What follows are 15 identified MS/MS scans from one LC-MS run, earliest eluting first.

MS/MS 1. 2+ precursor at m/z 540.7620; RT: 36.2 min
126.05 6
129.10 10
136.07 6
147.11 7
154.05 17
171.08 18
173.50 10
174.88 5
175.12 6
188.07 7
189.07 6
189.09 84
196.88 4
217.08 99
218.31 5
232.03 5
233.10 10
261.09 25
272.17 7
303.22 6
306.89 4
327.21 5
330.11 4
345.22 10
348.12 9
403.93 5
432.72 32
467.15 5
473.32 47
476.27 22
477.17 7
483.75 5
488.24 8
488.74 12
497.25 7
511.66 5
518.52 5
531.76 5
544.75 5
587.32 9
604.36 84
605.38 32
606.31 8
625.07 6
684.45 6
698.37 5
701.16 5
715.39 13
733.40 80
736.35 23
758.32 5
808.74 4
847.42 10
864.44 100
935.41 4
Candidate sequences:
  SEMEMGLRK: very strong
Precursor mass error: -0.8 ppm
Matched intensity: 70%
Bond coverage: 7 of 8
Source protein: Hexokinase-1 (Hk1, P17710)
Location: 549-557
Residues the ladder does not order: G6-L7
Identified fragments: 864.44 (y(7)) | 217.08 (b(2)) | 604.36 (y(5)) | 189.09 (a(2)) | 733.40 (y(6)) | 473.32 (y(4)) | 432.72 (y(7)++) | 261.09 (int EM) | 715.39 (y(6)-H2O) | 847.42 (y(7)-NH3) | 129.10 (y(1)-H2O) | 233.10 (int EM-CO) | 348.12 (b(3)) | 488.24 (y(8)-H2O++) | 147.11 (y(1)) | 477.17 (b(4)) | 497.25 (y(8)++) | 303.22 (y(2)) | 189.07 (int MG) | 327.21 (int GLR) | 531.76 (parent-H2O++) | 330.11 (b(3)-H2O)

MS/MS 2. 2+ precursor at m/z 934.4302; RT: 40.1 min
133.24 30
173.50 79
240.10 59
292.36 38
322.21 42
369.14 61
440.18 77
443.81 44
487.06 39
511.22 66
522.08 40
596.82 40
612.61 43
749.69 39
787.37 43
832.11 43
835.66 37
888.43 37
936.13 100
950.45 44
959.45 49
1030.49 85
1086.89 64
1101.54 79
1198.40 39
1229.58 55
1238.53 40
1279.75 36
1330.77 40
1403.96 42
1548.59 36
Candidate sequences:
  [Gln->pyro-Glu]-QQEAAQQAAATTASEHSR: very strong
Precursor mass error: +0.1 ppm
Matched intensity: 39%
Bond coverage: 10 of 17
Source protein: Sodium channel protein type 1 subunit alpha (Scn1a, A2APX8)
Location: 454-471
Residues the ladder does not order: Q1-Q2, T12-R18
Identified fragments: 1030.49 (y(10)) | 1101.54 (y(11)) | 440.18 (b(4)) | 511.22 (b(5)) | 369.14 (b(3)) | 240.10 (b(2)) | 1229.58 (y(12)) | 959.45 (y(9)) | 787.37 (y(7)) | 888.43 (y(8))

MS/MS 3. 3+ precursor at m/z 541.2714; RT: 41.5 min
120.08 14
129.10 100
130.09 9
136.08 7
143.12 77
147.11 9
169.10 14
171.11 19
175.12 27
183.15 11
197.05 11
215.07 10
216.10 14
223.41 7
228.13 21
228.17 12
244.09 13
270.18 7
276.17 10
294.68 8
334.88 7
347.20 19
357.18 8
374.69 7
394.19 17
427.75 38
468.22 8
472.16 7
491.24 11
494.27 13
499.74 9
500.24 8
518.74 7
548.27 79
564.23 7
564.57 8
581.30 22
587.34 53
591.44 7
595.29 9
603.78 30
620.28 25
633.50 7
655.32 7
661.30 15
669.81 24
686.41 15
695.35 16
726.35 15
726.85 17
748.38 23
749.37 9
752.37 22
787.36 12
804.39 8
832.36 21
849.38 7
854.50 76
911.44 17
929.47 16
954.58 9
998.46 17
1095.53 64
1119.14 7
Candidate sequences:
  AVINEPSYKENAMR: very strong
Precursor mass error: -0.4 ppm
Matched intensity: 39%
Bond coverage: 9 of 13
Source protein: UDP-glucuronosyltransferase 2A3 (Ugt2a3, Q8BWQ1)
Location: 431-444
Residues the ladder does not order: A1-V2, N4-E5, N11-M13
Identified fragments: 548.27 (y(9)++) | 143.12 (a(2)) | 1095.53 (y(9)) | 603.78 (y(10)-H2O++) | 175.12 (y(1)) | 620.28 (y(5)) | 669.81 (y(11)++) | 748.38 (y(6)) | 171.11 (b(2)) | 998.46 (y(8)) | 726.85 (y(12)++ isotope) | 911.44 (y(7)) | 661.30 (y(11)-NH3++) | 726.35 (y(12)++) | 491.24 (y(4)) | 499.74 (y(8)++) | 136.08 (immonium Y) | 374.69 (y(6)++)

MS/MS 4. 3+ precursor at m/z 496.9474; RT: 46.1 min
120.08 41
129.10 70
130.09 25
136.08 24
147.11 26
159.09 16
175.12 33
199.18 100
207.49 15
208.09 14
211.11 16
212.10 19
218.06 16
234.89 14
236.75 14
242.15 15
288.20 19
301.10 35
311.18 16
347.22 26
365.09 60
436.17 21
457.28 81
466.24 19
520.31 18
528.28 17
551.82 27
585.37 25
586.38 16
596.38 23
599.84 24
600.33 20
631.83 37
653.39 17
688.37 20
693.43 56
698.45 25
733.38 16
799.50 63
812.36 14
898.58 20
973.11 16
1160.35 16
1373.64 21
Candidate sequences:
  ILC[Carbamidomethyl]GM[Oxidation]VTIKPNVK: very strong
Precursor mass error: -0.0 ppm
Matched intensity: 49%
Bond coverage: 9 of 12
Source protein: Flavin-containing monooxygenase 3 (Fmo3, P97501)
Location: 292-304
Residues the ladder does not order: G4-M5, P10-V12
Identified fragments: 199.18 (a(2)) | 457.28 (y(4)) | 129.10 (y(1)-H2O) | 799.50 (y(7)) | 365.09 (int C[Carbamidomethyl]GM[Oxidation]) | 631.83 (y(11)++) | 551.82 (y(10)++) | 147.11 (y(1)) | 130.09 (y(1)-NH3) | 585.37 (y(5)) | 698.45 (y(6)) | 599.84 (y(11)-CH4SO++) | 898.58 (y(8)) | 688.37 (y(12)++)

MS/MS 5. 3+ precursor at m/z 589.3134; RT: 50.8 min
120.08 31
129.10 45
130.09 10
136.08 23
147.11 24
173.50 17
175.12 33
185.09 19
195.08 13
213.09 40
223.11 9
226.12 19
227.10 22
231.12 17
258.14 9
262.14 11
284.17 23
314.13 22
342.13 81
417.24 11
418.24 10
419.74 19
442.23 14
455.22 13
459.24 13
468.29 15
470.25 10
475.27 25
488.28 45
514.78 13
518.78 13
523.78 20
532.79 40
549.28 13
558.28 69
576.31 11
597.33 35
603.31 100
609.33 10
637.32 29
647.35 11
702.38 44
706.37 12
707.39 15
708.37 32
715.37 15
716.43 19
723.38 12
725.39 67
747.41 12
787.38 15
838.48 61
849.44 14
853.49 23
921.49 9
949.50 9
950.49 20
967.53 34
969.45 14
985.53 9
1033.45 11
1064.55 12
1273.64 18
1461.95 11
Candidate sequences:
  LNKHPPETFVDALER: very strong
Precursor mass error: +1.4 ppm
Matched intensity: 31%
Bond coverage: 8 of 14
Source protein: Long-chain fatty acid transport protein 5 (Slc27a5, Q4LDG0)
Location: 107-121
Residues the ladder does not order: L1-H4, P5-E7, L13-E14
Identified fragments: 603.31 (y(5)) | 488.28 (y(4)) | 702.38 (y(6)) | 532.79 (b(9)++) | 175.12 (y(1)) | 120.08 (immonium F) | 637.32 (y(11)++) | 475.27 (b(4)-H2O) | 950.49 (y(8)) | 523.78 (b(9)-H2O++) | 1273.64 (y(11)) | 849.44 (y(7)) | 459.24 (b(8)++) | 723.38 (b(13)-NH3++) | 1064.55 (b(9)) | 417.24 (y(3))

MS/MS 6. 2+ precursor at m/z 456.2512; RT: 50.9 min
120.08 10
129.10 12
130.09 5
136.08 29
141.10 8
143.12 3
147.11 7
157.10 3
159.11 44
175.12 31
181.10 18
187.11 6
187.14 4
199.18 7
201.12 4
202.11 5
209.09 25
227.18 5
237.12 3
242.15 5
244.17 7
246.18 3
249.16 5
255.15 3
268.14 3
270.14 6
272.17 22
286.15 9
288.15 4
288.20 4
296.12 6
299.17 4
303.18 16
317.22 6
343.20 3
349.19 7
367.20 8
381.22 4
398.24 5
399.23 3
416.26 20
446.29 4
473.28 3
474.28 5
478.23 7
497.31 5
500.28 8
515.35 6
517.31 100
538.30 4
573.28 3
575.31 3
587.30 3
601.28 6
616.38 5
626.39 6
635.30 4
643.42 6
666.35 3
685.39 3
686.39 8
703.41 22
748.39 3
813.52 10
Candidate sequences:
  [Gln->pyro-Glu]-QPSVTLQR: very strong
Precursor mass error: +0.7 ppm
Matched intensity: 58%
Bond coverage: 6 of 7
Source protein: Disks large homolog 2 (Dlg2, Q91XM9)
Location: 404-411
Residues the ladder does not order: Q1-P2
Identified fragments: 517.31 (y(4)) | 159.11 (int SV-CO) | 175.12 (y(1)) | 209.09 (b(2)) | 703.41 (y(6)) | 416.26 (y(3)) | 181.10 (a(2)) | 303.18 (y(2)) | 286.15 (y(2)-NH3) | 500.28 (y(4)-NH3) | 686.39 (y(6)-NH3) | 478.23 (b(5)-H2O) | 270.14 (int SVT-H2O) | 296.12 (b(3)) | 187.11 (int SV) | 242.15 (int LQ) | 616.38 (y(5)) | 201.12 (int VT) | 288.15 (int SVT) | 685.39 (y(6)-H2O) | 399.23 (y(3)-NH3) | 343.20 (y(6)-H2O++)
Likely co-fragmented peptide: VGLQVVAVK, charge 2, m/z 456.80; its peaks: 147.11 (y(1)) | 157.10 (b(2)) | 246.18 (y(2)) | 317.22 (y(3)) | 398.24 (b(4)) | 515.35 (y(5)) | 643.42 (y(6))

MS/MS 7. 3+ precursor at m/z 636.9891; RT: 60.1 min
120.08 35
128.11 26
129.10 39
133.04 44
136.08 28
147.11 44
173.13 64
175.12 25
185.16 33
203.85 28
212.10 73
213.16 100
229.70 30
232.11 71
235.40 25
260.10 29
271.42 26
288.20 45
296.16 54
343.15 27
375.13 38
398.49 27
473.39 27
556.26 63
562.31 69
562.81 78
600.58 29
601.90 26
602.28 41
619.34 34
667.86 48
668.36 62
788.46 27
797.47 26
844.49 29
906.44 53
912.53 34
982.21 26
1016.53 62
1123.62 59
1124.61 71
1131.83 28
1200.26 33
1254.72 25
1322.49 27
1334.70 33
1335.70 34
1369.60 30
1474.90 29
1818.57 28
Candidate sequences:
  VTC[Carbamidomethyl]VDPNPNFEKFLTK: strong
Precursor mass error: +0.2 ppm
Matched intensity: 37%
Bond coverage: 4 of 15
Source protein: Thiol S-methyltransferase TMT1B (Tmt1b, Q9DD20)
Location: 94-109
Residues the ladder does not order: V1-D5, P8-T15
Identified fragments: 562.81 (y(9)++ isotope) | 1124.61 (y(9) isotope) | 562.31 (y(9)++) | 173.13 (a(2)) | 668.36 (y(11)++ isotope) | 1123.62 (y(9)) | 667.86 (y(11)++) | 147.11 (y(1)) | 133.04 (immonium C(cam)) | 129.10 (y(1)-H2O) | 375.13 (int C[Carbamidomethyl]VD) | 120.08 (immonium F) | 619.34 (y(10)++) | 1335.70 (y(11) isotope) | 1334.70 (y(11))

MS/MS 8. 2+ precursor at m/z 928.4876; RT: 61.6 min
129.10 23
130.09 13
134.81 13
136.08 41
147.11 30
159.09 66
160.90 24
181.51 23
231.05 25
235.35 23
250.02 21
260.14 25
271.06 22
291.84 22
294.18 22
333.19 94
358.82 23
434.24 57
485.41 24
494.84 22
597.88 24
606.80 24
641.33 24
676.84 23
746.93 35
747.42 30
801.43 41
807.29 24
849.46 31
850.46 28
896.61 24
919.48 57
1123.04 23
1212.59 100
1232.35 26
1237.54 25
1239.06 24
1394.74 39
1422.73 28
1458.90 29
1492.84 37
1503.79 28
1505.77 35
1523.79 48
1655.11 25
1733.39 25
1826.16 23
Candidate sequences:
  EAYPALRPEANPLTWK: strong
Precursor mass error: -1.2 ppm
Matched intensity: 51%
Bond coverage: 6 of 15
Source protein: Alpha-aminoadipic semialdehyde synthase, mitochondrial (Aass, Q99K67)
Location: 746-761
Residues the ladder does not order: E1-Y3, P4-R7, P8-N11, P12-L13
Identified fragments: 1212.59 (b(11)) | 333.19 (y(2)) | 159.09 (immonium W) | 919.48 (parent-H2O++) | 434.24 (y(3)) | 1523.79 (b(14)) | 136.08 (immonium Y) | 801.43 (b(7)) | 1394.74 (a(13)) | 1492.84 (y(13)) | 746.93 (y(13)++) | 1505.77 (b(14)-H2O) | 147.11 (y(1)) | 1422.73 (b(13)) | 606.80 (b(11)++) | 129.10 (y(1)-H2O) | 130.09 (y(1)-NH3)

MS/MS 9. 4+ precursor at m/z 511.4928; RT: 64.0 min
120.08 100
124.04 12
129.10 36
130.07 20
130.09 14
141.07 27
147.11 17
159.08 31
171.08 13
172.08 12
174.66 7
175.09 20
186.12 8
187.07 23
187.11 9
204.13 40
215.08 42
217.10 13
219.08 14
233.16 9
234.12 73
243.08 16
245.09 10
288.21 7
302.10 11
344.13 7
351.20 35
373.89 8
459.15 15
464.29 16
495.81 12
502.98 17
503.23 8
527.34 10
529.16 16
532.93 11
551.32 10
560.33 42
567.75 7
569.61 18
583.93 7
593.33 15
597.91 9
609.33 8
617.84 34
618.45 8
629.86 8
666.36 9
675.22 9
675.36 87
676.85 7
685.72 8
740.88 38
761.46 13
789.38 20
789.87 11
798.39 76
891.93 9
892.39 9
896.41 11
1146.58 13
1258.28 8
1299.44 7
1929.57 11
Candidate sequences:
  NFGEDMDDERLKELFGK: very strong
Precursor mass error: +0.3 ppm
Matched intensity: 63%
Bond coverage: 11 of 16
Source protein: Polyadenylate-binding protein 1 (Pabpc1, P29341)
Location: 197-213
Residues the ladder does not order: N1-E4, R10-K12
Identified fragments: 120.08 (immonium F) | 675.36 (y(11)++) | 798.39 (y(13)++) | 234.12 (a(2)) | 560.33 (y(9)++) | 204.13 (y(2)) | 740.88 (y(12)++) | 129.10 (y(1)-H2O) | 351.20 (y(3)) | 617.84 (y(10)++) | 159.08 (int GE-CO) | 187.07 (int GE) | 789.38 (y(13)-H2O++) | 147.11 (y(1)) | 464.29 (y(4)) | 593.33 (y(5)) | 130.09 (y(1)-NH3) | 495.81 (y(8)++) | 302.10 (int GED) | 789.87 (y(13)-NH3++) | 245.09 (b(2)-NH3) | 551.32 (y(9)-H2O++) | 187.11 (y(2)-NH3) | 666.36 (y(11)-H2O++) | 609.33 (y(10)-NH3++) | 373.89 (y(9)+++) | 186.12 (y(2)-H2O)

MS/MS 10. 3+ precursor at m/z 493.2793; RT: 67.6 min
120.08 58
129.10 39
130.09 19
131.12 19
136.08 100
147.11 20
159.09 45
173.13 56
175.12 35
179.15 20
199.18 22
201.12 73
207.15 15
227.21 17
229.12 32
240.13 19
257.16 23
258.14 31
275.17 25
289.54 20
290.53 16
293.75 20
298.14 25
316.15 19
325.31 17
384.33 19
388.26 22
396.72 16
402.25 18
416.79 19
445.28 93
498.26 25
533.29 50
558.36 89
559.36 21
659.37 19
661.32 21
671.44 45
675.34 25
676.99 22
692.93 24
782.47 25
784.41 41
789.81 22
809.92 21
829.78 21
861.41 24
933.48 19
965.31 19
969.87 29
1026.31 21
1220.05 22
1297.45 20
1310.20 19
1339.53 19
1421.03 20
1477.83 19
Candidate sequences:
  VESLSYQLLGLQK: very strong
Precursor mass error: -1.8 ppm
Matched intensity: 45%
Bond coverage: 8 of 12
Source protein: Lamin-B2 (Lmnb2, P21619)
Location: 292-304
Residues the ladder does not order: V1-E2, L4-Q7
Identified fragments: 136.08 (immonium Y) | 445.28 (y(4)) | 558.36 (y(5)) | 201.12 (a(2)) | 671.44 (y(6)) | 129.10 (y(1)-H2O) | 229.12 (b(2)) | 258.14 (y(2)-NH3) | 782.47 (y(7)-NH3) | 275.17 (y(2)) | 298.14 (b(3)-H2O) | 498.26 (b(5)-H2O) | 257.16 (y(2)-H2O) | 388.26 (y(3)) | 661.32 (b(6)-H2O) | 147.11 (y(1)) | 130.09 (y(1)-NH3) | 316.15 (b(3)) | 1477.83 (parent)

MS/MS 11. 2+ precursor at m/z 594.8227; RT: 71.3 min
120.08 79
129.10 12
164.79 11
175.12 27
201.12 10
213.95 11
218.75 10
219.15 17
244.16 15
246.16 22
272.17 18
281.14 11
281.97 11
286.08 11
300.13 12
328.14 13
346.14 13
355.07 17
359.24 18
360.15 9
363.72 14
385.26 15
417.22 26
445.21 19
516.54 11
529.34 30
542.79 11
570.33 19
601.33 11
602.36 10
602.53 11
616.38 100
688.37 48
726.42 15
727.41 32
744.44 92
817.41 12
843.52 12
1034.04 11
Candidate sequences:
  [Gln->pyro-Glu]-QSFVQSGLLAR: very strong
Precursor mass error: +0.8 ppm
Matched intensity: 58%
Bond coverage: 7 of 10
Source protein: Tetratricopeptide repeat protein 36 (Ttc36, Q8VBW8)
Location: 121-131
Residues the ladder does not order: Q1-F3, G7-L8
Identified fragments: 616.38 (y(6)) | 744.44 (y(7)) | 120.08 (immonium F) | 727.41 (y(7)-NH3) | 529.34 (y(5)) | 175.12 (y(1)) | 417.22 (a(4)) | 246.16 (y(2)) | 445.21 (b(4)) | 359.24 (y(3)) | 726.42 (y(7)-H2O) | 363.72 (y(7)-H2O++) | 346.14 (b(3))

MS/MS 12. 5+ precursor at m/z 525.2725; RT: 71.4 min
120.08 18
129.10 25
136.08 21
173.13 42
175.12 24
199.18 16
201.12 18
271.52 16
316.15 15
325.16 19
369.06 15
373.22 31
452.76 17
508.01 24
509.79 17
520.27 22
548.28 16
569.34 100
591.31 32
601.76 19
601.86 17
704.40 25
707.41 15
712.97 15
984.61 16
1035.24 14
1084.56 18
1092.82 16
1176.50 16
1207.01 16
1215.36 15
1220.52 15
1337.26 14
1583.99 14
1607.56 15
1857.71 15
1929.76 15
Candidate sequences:
  GMSISDLAGKLSTDDLNSLIAHAHR: strong
Precursor mass error: +1.1 ppm
Matched intensity: 18%
Bond coverage: 6 of 24
Source protein: MICOS complex subunit Mic60 (Immt, Q8CAQ8)
Location: 385-409
Residues the ladder does not order: G1-L16, S18-L19, H22-H24
Identified fragments: 591.31 (y(5)) | 704.40 (y(6)) | 175.12 (y(1)) | 520.27 (y(4)) | 509.79 (y(9)++) | 452.76 (y(8)++)

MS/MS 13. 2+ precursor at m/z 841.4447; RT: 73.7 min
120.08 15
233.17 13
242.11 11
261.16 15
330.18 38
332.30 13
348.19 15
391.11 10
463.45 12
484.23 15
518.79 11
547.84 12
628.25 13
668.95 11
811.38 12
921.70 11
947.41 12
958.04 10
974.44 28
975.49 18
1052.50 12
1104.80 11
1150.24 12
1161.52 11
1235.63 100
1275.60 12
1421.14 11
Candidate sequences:
  IFSVPYSLEELQTR: strong
Precursor mass error: +1.5 ppm
Matched intensity: 46%
Bond coverage: 4 of 13
Source protein: UDP-glucuronosyltransferase (Ugt1a6b, K9J7B2)
Location: 77-90
Residues the ladder does not order: I1-F2, P5-Y6, S7-R14
Identified fragments: 1235.63 (y(10)) | 330.18 (b(3)-H2O) | 975.49 (y(8)) | 120.08 (immonium F) | 348.19 (b(3)) | 261.16 (b(2)) | 233.17 (a(2))

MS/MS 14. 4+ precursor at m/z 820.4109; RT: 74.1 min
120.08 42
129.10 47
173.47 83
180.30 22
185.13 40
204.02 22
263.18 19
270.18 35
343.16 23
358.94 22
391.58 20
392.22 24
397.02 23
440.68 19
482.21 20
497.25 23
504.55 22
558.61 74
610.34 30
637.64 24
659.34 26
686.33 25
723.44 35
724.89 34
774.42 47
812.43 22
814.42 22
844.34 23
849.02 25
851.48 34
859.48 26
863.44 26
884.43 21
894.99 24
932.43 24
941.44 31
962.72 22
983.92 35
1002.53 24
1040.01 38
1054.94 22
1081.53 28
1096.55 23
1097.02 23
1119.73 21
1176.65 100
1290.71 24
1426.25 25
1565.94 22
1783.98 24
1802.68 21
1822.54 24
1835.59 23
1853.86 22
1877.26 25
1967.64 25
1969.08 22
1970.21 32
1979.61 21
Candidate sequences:
  KMVNSVEGC[Carbamidomethyl]ADDALAGLVASNPDLQLLQGHR: strong
Precursor mass error: -1.2 ppm
Matched intensity: 23%
Bond coverage: 10 of 30
Source protein: Triokinase/FMN cyclase (Tkfc, Q8VC30)
Location: 5-35
Residues the ladder does not order: K1-V6, E7-L14, G16-L17, A19-S20, P22-L24, Q25-L26, Q28-R31
Identified fragments: 1176.65 (y(10)) | 774.42 (y(14)++) | 270.18 (int GLV) | 851.48 (y(7)) | 724.89 (y(13)++) | 610.34 (y(5)) | 659.34 (b(6)) | 859.48 (y(16)++) | 1290.71 (y(11)) | 894.99 (y(17)++) | 497.25 (y(4))

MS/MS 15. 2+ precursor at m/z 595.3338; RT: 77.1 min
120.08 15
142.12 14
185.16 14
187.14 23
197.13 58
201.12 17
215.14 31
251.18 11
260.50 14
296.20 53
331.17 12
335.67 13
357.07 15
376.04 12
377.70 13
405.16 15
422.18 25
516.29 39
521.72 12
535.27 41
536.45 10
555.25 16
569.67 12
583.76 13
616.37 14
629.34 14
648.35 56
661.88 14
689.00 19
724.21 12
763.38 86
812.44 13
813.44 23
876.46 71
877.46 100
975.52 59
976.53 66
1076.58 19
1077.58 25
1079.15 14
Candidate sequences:
  ITVLDLISC[Carbamidomethyl]R: very strong
Precursor mass error: -0.5 ppm
Matched intensity: 47%
Bond coverage: 7 of 9
Source protein: Dual specificity protein phosphatase 10 (Dusp10, Q9ESS0)
Location: 211-220
Residues the ladder does not order: S8-R10
Identified fragments: 763.38 (y(6)) | 876.46 (y(7)) | 197.13 (b(2)-H2O) | 648.35 (y(5)) | 296.20 (b(3)-H2O) | 535.27 (y(4)) | 215.14 (b(2)) | 422.18 (y(3)) | 1077.58 (y(9) isotope) | 187.14 (a(2)) | 1076.58 (y(9)) | 201.12 (int TV) | 405.16 (y(3)-NH3)

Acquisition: The biological source of the sample is Mus musculus. Experimental condition: strain: CD-1 IGS. The protease used was trypsin. The mass spectrometer was Orbitrap Fusion.